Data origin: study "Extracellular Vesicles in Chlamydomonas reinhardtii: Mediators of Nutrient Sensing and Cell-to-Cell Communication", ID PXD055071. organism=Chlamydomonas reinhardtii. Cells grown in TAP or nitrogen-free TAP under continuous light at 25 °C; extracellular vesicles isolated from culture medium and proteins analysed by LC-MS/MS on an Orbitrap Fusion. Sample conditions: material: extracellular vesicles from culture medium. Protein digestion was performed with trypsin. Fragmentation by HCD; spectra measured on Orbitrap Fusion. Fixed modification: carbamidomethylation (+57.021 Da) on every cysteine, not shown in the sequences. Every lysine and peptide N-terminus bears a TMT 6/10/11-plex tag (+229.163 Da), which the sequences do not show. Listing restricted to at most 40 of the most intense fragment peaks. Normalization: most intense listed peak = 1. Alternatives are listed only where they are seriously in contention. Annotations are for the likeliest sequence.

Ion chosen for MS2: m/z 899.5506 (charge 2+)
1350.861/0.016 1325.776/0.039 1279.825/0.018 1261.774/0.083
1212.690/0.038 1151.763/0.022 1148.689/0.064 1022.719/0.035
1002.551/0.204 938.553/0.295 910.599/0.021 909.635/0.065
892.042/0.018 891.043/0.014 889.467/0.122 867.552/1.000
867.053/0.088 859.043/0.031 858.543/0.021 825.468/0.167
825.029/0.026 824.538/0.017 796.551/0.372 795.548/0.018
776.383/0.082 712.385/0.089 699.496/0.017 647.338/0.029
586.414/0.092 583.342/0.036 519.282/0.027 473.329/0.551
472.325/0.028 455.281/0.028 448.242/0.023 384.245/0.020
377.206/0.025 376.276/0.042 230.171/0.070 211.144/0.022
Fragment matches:
- 211.144: int(LP)
- 230.171: intact tag
- 376.276: y1
- 377.206: b1
- 384.245: b2-CH4SO
- 448.242: b2
- 455.281: b3-CH4SO
- 473.329: y2
- 519.282: b3
- 583.342: b4-CH4SO
- 586.414: y3
- 647.338: b4
- 699.496: y4
- 712.385: b5-CH4SO
- 776.383: b5
- 796.551: y5
- 825.468: b6-CH4SO
- 867.552: precursor-CH4SO^2+
- 889.467: b6
- 891.043: precursor-NH3^2+
- 909.635: y6
- 938.553: b7-CH4SO
- 1002.551: b7
- 1022.719: y7
- 1148.689: b9-CH4SO
- 1151.763: y8
- 1212.690: b9
- 1261.774: b10-CH4SO
- 1279.825: y9
- 1325.776: b10
- 1350.861: y10
Match: M[Oxidation]AAQELLPLLPK (99%)
Mods: oxidation on M1 | Elemental formula: C77[13C]8H146N16[15N]2O21S | Calculated monoisotopic mass: 1797.0840 Da | Error: +1.5 ppm | Bonds covered: 11 of 11 | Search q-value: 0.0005 | Source protein: Calcium-transporting ATPase (CHLRE_12g505350v5, A0A2K3D2Z5)